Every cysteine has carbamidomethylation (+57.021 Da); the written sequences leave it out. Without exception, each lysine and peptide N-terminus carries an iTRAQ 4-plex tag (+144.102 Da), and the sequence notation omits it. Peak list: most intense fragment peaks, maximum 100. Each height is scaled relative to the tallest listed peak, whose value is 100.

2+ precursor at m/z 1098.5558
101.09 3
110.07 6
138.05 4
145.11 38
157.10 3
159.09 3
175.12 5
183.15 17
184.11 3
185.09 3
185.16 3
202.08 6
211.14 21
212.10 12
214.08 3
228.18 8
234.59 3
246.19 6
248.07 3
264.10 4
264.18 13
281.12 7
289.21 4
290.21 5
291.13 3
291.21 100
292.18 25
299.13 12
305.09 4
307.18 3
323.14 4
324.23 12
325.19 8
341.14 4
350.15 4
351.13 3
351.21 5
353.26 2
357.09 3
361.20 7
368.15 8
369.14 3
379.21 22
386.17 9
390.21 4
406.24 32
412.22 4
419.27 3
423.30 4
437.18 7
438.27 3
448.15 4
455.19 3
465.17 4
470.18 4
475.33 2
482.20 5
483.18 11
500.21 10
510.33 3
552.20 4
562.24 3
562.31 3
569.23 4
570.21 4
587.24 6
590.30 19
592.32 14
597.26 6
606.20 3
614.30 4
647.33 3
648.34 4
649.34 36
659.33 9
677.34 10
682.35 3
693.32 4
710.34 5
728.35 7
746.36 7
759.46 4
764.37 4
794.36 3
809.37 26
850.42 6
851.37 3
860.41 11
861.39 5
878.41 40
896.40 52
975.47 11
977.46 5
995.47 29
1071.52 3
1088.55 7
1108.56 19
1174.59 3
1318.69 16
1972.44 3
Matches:
  FSPNSSNPIIVSCGWDK - secure, 99%
Modifications: only the fixed ones | Elemental formula: C92[13C]6H150N24[15N]2O29S | Calculated monoisotopic mass: 2195.0925 Da | Mass error: +2.1 ppm | Explained intensity: 78% | Cleavages seen: 15 of 16 | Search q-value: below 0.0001 | From protein: Small ribosomal subunit protein RACK1 (Rack1, P68040) | Protein positions: 156-172 | Neutral mass: 2195.097 Da | Order taken from the database: P3-N4
Annotation: 291.21 = y1; 896.40 = y6; 878.41 = b7; 145.11 = cleaved tag; 649.34 = y4; 406.24 = y2; 995.47 = y7; 809.37 = y5; 292.18 = b1; 379.21 = b2; 211.14 = int. PI; 1108.56 = y8; 590.30 = b4; 183.15 = int. PI-CO; 1318.69 = y10; 592.32 = y3; 264.18 = a1; 212.10 = int. PN; 299.13 = int. SPN; 324.23 = int. PII; 860.41 = b7-H2O; 975.47 = b8; 500.21 = int. PNSSN; 677.34 = b5; 659.33 = b5-H2O; 386.17 = int. SPNS; 325.19 = int. NPI; 746.36 = b6-H2O; 1088.55 = b9; 361.20 = b2-H2O; 281.12 = int. SPN-H2O; 597.26 = int. PNSSNP; 850.42 = a7; 202.08 = int. NS; 861.39 = b7-NH3; 977.46 = y7-H2O; 351.21 = a2; 423.30 = int. PIIV; 305.09 = int. SCG; 412.22 = int. SNPI; 764.37 = b6; 562.31 = a4; 185.09 = int. SP; 438.27 = int. NPII; 1071.52 = b9-NH3; 184.11 = int. PN-CO; 157.10 = int. SP-CO; 159.09 = imm. W; 248.07 = int. SC; 510.33 = int. PIIVS

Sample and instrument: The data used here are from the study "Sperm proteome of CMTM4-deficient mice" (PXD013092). Sample source (organism): Mus musculus. Experimental condition: material: sperm; itraq mix: Cmtm4 knockout and wild type. Protease used: trypsin. Recorded on Q Exactive.